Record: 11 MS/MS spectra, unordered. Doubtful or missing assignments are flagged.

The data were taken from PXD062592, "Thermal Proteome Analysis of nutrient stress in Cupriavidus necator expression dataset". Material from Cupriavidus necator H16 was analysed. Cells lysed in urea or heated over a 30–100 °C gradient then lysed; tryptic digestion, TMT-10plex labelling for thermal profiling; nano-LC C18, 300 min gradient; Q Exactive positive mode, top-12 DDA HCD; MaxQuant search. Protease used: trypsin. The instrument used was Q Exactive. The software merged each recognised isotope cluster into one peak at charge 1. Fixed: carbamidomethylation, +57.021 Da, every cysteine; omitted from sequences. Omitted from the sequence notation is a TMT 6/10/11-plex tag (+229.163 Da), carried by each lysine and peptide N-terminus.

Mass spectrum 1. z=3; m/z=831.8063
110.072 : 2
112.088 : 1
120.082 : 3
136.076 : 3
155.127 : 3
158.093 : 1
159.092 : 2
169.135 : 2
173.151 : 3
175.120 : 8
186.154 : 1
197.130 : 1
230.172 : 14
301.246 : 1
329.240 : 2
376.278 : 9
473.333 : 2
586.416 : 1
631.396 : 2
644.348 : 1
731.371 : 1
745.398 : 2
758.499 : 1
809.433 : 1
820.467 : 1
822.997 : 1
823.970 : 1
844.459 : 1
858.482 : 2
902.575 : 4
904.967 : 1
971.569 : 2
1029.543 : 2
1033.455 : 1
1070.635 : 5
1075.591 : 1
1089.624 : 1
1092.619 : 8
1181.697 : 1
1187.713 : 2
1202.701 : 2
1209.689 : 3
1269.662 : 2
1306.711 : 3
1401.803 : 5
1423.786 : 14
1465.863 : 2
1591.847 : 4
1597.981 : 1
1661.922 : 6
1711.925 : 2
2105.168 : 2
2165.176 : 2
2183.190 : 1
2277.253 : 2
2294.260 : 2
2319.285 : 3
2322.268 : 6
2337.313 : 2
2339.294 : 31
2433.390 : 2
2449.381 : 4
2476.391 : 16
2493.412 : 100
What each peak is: 112.088: imm R-NH3, 158.093: y1-NH3, 175.120: y1, 230.172: intact tag, 301.246: a1, 329.240: b1, 745.398: y7, 858.482: y8, 902.575: b4, 971.569: y9, 1070.635: y10, 1187.713: b7, 1306.711: y12, 1423.786: b9, 1591.847: y15, 2105.168: b16, 2165.176: y18, 2319.285: b18, 2493.412: p
Proposed sequence: VKSEVGEVDVLINNAGITR plus a sodium ion in place of a proton (+21.982 Da), site not determined
Probability correct: 90%
Observed mass: 2492.397 Da

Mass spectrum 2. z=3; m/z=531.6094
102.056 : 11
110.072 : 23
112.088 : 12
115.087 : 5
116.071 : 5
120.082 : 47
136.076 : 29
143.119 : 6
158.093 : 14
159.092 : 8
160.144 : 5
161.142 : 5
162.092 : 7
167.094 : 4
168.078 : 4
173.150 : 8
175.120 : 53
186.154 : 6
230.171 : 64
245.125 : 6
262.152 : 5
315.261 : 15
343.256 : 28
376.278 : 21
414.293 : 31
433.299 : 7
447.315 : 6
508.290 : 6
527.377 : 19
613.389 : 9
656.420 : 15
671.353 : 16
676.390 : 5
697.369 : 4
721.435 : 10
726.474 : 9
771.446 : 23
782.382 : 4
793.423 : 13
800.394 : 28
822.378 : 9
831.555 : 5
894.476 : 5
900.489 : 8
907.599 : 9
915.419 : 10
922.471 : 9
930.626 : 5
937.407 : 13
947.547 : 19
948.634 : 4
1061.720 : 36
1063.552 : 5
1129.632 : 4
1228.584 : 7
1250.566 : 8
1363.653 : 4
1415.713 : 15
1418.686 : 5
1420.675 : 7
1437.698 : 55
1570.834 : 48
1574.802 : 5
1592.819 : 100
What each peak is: 102.056: imm E, 112.088: imm R-NH3, 120.082: imm F, 136.076: imm Y, 158.093: y1-NH3, 175.120: y1, 230.171: intact tag, 245.125: y2-NH3, 262.152: y2, 315.261: a1, 343.256: b1, 414.293: b2, 508.290: y4, 527.377: b3, 656.420: b4, 671.353: y5, 782.382: y6-H2O, 793.423: b5, 800.394: y6, 894.476: a6, 922.471: b6, 937.407: y7, 1250.566: y10, 1592.819: p
Proposed sequence: IALEDEYFVSR and a sodium ion in place of a proton (+21.982 Da), position not fixed by the fragments
Probability correct: 90%
Observed mass: 1591.806 Da

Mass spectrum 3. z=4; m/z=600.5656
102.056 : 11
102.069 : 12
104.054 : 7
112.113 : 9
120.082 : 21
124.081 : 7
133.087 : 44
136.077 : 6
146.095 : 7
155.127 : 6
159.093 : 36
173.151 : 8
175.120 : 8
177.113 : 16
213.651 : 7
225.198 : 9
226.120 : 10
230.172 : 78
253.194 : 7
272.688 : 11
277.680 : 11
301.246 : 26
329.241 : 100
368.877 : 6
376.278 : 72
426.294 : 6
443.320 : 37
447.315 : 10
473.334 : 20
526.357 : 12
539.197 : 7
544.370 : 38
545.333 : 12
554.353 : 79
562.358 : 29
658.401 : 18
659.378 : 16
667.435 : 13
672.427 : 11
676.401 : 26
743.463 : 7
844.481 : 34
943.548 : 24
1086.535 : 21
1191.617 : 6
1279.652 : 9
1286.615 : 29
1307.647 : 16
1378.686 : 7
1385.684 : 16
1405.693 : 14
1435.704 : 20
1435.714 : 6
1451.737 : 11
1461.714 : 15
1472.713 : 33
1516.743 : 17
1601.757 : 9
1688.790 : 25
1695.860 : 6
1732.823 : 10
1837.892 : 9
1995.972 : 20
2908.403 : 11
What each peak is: 102.056: imm E, 104.054: imm M, 159.093: imm W, 226.120: internal-PQ, 230.172: intact tag, 301.246: a1, 329.241: b1, 376.278: y1, 426.294: b2, 526.357: a3, 545.333: y2-NH3, 554.353: b3, 562.358: y2, 659.378: y3-NH3, 667.435: b4, 676.401: y3, 1279.652: a10, 1307.647: b10, 1378.686: b11, 1461.714: b12-H2O, 1516.743: y11, 1732.823: y13, 1837.892: b15
Proposed sequence: VPQLSESVAEATMLNWK plus a calcium ion in place of two protons (+37.947 Da), site not determined
Probability correct: 90%
Observed mass: 2398.233 Da

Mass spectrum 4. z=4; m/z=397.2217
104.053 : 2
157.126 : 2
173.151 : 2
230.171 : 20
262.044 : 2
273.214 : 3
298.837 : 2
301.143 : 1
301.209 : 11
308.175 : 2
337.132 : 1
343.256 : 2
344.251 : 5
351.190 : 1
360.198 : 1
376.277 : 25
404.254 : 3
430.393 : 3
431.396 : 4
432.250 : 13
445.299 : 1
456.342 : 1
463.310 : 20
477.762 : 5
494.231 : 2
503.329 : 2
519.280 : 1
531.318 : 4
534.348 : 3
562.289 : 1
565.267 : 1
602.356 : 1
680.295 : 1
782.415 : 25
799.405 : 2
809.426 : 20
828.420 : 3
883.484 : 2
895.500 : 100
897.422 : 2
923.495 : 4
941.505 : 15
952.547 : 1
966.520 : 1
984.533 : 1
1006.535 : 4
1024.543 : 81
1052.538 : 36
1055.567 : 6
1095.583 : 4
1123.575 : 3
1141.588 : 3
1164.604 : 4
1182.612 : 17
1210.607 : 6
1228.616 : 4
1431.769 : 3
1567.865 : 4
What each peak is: 104.053: imm M, 230.171: intact tag, 273.214: a1, 301.209: b1, 376.277: y1, 404.254: a2, 432.250: b2, 445.299: y2-H2O, 463.310: y2, 503.329: a3, 519.280: y8-H2O++, 531.318: b3, 534.348: y3, 602.356: b4, 966.520: y7-H2O, 984.533: y7, 1024.543: a8, 1052.538: b8, 1055.567: y8, 1095.583: a9, 1123.575: b9, 1182.612: a10, 1210.607: b10
Proposed sequence: AMVAAVLEASK and a calcium ion in place of two protons (+37.947 Da), position not fixed by the fragments
Probability correct: 90%
Observed mass: 1584.858 Da

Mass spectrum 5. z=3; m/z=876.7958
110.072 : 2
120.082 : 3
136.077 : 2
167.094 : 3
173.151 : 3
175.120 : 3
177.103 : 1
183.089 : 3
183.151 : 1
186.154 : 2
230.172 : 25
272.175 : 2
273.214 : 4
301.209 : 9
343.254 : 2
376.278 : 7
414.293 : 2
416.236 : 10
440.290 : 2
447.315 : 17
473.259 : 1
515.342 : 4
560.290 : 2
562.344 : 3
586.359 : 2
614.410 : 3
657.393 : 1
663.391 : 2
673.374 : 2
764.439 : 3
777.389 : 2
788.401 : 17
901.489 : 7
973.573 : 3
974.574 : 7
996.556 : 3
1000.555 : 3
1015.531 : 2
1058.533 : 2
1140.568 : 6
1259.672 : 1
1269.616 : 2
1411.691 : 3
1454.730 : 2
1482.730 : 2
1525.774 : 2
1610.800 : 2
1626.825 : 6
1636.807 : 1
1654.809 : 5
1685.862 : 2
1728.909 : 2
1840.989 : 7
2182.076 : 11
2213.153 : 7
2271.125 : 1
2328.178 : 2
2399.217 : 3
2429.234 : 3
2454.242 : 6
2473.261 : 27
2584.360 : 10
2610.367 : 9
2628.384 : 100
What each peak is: no ion series assigned
Proposed sequence: unidentified
Observed mass: 2627.366 Da

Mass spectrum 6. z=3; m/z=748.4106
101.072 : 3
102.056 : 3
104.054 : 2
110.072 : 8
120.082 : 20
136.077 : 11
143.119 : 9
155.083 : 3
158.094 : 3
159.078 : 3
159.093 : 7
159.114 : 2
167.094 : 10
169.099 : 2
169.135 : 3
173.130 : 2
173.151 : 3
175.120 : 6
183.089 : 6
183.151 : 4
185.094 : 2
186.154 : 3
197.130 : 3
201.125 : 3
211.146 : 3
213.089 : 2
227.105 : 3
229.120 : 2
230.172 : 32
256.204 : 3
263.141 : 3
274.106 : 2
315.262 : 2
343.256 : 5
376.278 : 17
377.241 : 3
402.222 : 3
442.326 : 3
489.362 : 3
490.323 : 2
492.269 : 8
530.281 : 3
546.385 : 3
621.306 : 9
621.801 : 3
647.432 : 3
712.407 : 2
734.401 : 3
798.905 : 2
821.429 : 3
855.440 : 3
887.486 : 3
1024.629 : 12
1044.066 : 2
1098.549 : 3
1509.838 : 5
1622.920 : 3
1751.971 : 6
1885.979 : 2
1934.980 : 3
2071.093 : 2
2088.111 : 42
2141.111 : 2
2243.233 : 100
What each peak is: 102.056: imm E, 120.082: imm F, 230.172: intact tag, 376.278: y1, 377.241: b1, 489.362: y2, 492.269: b2, 546.385: y3, 621.306: b3, 647.432: y4, 734.401: b4, 821.429: b5, 1024.629: y7, 1509.838: y12, 1622.920: y13, 1751.971: y14, 2243.233: p
Proposed sequence: FDELSPSVDLLETGIK plus a sodium ion in place of a proton (+21.982 Da), site not determined
Probability correct: 90%
Observed mass: 2242.210 Da

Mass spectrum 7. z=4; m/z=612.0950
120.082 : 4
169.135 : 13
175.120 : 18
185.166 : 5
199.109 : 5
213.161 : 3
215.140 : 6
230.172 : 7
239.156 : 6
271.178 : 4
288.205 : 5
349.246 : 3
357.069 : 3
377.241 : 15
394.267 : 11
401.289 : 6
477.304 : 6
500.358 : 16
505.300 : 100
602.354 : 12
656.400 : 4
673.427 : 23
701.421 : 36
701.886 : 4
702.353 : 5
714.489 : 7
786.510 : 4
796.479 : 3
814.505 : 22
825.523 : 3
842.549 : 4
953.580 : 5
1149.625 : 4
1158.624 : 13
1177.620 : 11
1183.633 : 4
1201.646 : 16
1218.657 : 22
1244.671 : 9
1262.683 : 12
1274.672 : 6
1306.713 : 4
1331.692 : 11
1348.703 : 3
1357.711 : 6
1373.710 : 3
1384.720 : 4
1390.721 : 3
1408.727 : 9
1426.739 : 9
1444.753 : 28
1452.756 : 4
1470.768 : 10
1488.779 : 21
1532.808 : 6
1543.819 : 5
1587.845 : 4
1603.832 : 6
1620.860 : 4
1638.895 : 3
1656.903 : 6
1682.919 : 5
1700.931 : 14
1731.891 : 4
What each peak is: 120.082: imm F, 175.120: y1, 185.166: internal-VL-CO, 199.109: internal-PT, 213.161: internal-VL, 215.140: internal-TI, 230.172: intact tag, 271.178: y2-NH3, 288.205: y2, 349.246: a1, 377.241: b1, 401.289: y3, 477.304: a2, 500.358: y4, 505.300: b2, 602.354: b3, 673.427: a4, 701.421: b4, 714.489: y6, 786.510: a5, 814.505: b5, 825.523: y7-NH3, 842.549: y7, 953.580: y8-H2O, 1149.625: a8, 1177.620: b8, 1274.672: b9, 1357.711: b10-H2O, 1532.808: y13, 1603.832: b12, 1731.891: b13
Proposed sequence: FQPVLVPEPTVEQTIVILR and a calcium ion in place of two protons (+37.947 Da), position not fixed by the fragments
Probability correct: 90%
Observed mass: 2444.351 Da

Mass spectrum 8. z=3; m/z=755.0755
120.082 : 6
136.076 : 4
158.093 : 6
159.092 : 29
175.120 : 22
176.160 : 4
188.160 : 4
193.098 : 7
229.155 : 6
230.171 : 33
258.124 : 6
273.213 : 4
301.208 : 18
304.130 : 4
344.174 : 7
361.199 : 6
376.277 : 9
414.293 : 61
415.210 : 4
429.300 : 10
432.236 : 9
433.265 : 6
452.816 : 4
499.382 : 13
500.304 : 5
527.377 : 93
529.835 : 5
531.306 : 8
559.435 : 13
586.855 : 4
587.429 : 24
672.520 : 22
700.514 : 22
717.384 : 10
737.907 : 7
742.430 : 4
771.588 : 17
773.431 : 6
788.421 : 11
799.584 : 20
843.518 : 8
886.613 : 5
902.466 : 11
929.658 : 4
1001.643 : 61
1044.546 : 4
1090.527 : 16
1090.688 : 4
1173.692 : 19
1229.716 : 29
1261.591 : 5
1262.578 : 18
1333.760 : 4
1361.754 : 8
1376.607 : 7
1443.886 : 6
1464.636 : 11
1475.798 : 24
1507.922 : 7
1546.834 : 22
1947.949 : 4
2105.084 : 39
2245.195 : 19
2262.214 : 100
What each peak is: 158.093: y1-NH3, 159.092: imm W, 175.120: y1, 230.171: intact tag, 258.124: internal-AW, 344.174: y2-NH3, 361.199: y2, 415.210: y3-NH3, 432.236: y3, 529.835: b6++, 531.306: y4, 559.435: a1, 587.429: b1, 672.520: a2, 700.514: b2, 717.384: y5, 771.588: a3, 788.421: y6, 799.584: b3, 886.613: b4, 902.466: y7, 1001.643: b5, 1090.527: y9, 1173.692: b7, 1262.578: y11, 1333.760: a9, 1361.754: b9, 1464.636: y13, 1475.798: b10, 1546.834: b11
Proposed sequence: KIVSDGN[+0.9840]GMNAWVAWR
Probability correct: 95%
PTMs: deamidation on N7; Calculated mass: 2262.1985 Da; Matched intensity: 48%; Observed mass: 2262.205 Da

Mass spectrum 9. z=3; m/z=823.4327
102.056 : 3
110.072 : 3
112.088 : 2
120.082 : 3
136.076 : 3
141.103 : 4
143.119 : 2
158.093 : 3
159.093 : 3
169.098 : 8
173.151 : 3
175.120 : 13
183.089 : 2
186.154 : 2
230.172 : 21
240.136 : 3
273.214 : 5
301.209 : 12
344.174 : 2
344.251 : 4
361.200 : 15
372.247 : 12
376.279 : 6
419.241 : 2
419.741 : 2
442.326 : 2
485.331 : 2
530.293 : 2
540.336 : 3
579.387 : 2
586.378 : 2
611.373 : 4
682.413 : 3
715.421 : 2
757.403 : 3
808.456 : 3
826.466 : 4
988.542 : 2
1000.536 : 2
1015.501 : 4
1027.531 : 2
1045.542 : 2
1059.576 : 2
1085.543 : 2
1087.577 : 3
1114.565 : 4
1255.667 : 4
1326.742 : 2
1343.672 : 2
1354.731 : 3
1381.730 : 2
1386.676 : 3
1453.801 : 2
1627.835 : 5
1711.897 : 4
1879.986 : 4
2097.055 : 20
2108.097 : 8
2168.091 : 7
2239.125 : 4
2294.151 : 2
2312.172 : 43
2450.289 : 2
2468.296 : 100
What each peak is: no ion series assigned
Proposed sequence: no peptide assigned
Observed mass: 2467.276 Da

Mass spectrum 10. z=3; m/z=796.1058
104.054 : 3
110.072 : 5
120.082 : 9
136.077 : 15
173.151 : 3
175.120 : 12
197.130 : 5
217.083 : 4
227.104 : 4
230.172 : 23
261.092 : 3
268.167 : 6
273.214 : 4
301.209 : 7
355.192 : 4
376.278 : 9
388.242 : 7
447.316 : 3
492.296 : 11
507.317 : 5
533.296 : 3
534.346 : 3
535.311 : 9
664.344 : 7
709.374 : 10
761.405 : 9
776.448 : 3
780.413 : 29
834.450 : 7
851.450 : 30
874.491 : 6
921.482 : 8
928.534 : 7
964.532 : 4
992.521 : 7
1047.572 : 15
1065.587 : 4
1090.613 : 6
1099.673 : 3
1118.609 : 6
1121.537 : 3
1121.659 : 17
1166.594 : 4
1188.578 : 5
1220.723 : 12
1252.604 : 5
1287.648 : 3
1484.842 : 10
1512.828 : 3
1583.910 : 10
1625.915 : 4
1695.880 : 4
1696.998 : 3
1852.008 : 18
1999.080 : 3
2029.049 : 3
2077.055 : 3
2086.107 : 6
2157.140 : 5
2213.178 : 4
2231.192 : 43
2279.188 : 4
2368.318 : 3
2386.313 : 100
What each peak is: 120.082: imm F, 136.077: imm Y, 230.172: intact tag, 273.214: a1, 301.209: b1, 376.278: y1, 388.242: b2, 447.316: y2, 507.317: a3, 534.346: y3, 535.311: b3, 761.405: b5, 776.448: y6, 874.491: b6, 1099.673: y9, 1188.578: b8, 1287.648: b9, 1512.828: y12, 1625.915: y13, 1852.008: y15, 1999.080: y16, 2086.107: y17, 2386.313: p
Proposed sequence: ASFPEIYEVPLLGGQSAK with a sodium ion in place of a proton (+21.982 Da) (unlocalised)
Probability correct: 90%
Observed mass: 2385.296 Da

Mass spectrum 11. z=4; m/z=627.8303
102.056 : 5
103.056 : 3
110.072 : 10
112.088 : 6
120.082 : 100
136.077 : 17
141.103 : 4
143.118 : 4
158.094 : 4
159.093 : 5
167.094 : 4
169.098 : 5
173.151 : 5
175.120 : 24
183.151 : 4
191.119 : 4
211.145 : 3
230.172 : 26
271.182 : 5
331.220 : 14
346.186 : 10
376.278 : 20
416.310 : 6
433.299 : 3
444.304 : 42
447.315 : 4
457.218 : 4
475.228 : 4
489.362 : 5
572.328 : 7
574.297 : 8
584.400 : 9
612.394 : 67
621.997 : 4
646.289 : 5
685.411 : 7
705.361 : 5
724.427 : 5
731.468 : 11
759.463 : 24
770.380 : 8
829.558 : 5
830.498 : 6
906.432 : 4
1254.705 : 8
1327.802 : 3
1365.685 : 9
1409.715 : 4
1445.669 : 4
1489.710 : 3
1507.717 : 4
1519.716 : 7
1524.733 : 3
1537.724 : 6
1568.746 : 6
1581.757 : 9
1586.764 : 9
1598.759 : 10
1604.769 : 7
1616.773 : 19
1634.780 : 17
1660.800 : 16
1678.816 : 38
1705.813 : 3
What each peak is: no ion series assigned
Proposed sequence: no reliable match
Observed mass: 2507.292 Da